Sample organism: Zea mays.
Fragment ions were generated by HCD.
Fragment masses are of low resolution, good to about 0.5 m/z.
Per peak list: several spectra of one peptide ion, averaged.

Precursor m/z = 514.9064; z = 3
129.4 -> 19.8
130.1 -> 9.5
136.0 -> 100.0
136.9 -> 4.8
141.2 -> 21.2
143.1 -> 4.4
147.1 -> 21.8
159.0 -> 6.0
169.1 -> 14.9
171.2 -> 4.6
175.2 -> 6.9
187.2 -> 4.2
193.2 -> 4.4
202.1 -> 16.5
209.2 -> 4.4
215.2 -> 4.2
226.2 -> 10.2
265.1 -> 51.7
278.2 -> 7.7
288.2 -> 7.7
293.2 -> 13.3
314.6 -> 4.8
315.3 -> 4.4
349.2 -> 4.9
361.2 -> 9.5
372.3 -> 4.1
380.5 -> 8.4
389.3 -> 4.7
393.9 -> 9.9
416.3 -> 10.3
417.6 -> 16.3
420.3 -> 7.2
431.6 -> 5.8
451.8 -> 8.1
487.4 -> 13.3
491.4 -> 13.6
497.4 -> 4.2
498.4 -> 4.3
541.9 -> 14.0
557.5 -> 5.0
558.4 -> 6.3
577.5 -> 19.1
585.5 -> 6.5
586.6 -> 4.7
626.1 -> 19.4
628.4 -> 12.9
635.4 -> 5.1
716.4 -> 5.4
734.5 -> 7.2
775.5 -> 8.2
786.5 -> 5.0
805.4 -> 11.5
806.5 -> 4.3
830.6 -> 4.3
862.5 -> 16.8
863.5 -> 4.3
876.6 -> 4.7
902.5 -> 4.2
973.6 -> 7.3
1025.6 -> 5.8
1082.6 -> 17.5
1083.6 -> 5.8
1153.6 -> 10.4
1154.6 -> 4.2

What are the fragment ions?
y1-17 130.1
immonium Y 136.0
y1 147.1
y3^2+ 175.2
a2 265.1
y2 278.2
b2 293.2
y3 349.2
y12^3+ 417.6
y4 420.3
y5 491.4
y10^2+ 541.9
y11^2+ 577.5
y12^2+ 626.1
y6 628.4
y7 775.5
y8 862.5
y8 isotope 863.5
y9 1025.6
y10 1082.6
y10 isotope 1083.6
y11 1153.6
y11 isotope 1154.6

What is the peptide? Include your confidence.
1. YEPAGYSFHAAAMK, 99%

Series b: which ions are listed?
b2.

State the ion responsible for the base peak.
The peak at m/z 136.0 is the ion immonium Y, which here means the immonium ion of tyrosine.

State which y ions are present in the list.
y1, y2, y3, y4, y5, y6, y7, y8, y9, y10, y11 and y12.